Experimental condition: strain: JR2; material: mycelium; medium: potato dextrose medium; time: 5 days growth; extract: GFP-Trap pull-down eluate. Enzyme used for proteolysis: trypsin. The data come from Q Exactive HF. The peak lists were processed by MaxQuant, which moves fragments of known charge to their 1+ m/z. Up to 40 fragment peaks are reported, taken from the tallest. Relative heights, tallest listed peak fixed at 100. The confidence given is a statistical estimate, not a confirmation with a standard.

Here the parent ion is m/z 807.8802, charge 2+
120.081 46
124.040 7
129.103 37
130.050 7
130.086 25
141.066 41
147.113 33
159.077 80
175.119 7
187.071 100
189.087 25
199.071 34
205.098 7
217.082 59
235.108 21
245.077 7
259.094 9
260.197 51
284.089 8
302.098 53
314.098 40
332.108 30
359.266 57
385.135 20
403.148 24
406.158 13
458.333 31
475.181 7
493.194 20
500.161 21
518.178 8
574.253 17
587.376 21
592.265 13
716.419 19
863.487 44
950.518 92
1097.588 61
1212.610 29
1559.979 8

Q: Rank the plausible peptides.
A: GEDTDFSFEEVVLK [99%]

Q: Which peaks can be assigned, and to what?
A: 120.081 imm. F | 129.103 y1-18 | 130.086 y1-17 | 147.113 y1 | 159.077 a2 | 187.071 b2 | 189.087 internal DT-28 | 199.071 internal DT-18 | 217.082 internal DT | 235.108 internal FS | 245.077 internal ED | 259.094 internal EE | 260.197 y2 | 284.089 b3-18 | 302.098 b3 | 314.098 internal DTD-18 | 332.108 internal DTD | 359.266 y3 | 385.135 b4-18 | 403.148 b4 | 406.158 internal FEE | 458.333 y4 | 493.194 internal SFEE | 500.161 b5-18 | 518.178 b5 | 587.376 y5 | 716.419 y6 | 863.487 y7 | 950.518 y8 | 1097.588 y9 | 1212.610 y10

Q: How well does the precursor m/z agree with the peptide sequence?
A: The theoretical m/z is 807.8803, which gives an error of -0.1 ppm.

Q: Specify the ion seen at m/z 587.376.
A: The peak at m/z 587.376 is the ion y5, which here means the last 5 residues (EVVLK), charge 1+.